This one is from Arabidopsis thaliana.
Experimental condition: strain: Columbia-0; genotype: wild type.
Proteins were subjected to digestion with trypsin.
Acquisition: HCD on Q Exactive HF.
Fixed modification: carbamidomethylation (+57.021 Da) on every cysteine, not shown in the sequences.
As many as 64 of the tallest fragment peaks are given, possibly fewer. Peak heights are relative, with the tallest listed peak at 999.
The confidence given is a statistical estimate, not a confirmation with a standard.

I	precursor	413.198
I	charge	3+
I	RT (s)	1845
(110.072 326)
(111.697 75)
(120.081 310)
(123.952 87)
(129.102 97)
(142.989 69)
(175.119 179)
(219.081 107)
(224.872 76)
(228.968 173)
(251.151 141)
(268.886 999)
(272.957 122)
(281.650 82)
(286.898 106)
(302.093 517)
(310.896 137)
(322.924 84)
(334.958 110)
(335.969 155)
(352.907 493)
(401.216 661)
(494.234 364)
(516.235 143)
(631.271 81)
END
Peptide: IHENIDDPER
Estimated confidence: secure
Mods: none; Molecular formula: C51H80N16O20; Calculated monoisotopic mass: 1236.5735 Da; Share of listed intensity explained: 33%; Backbone bonds with an ion: 6 of 9; Neutral mass: 1236.572 Da; Order not fixed by the main ion series: I1-H2, E3-N4, P8-E9
Explained peaks: [(110.072, "imm. H"), (175.119, "y1"), (251.151, "b2"), (401.216, "y3"), (494.234, "b4"), (516.235, "y4"), (631.271, "y5")]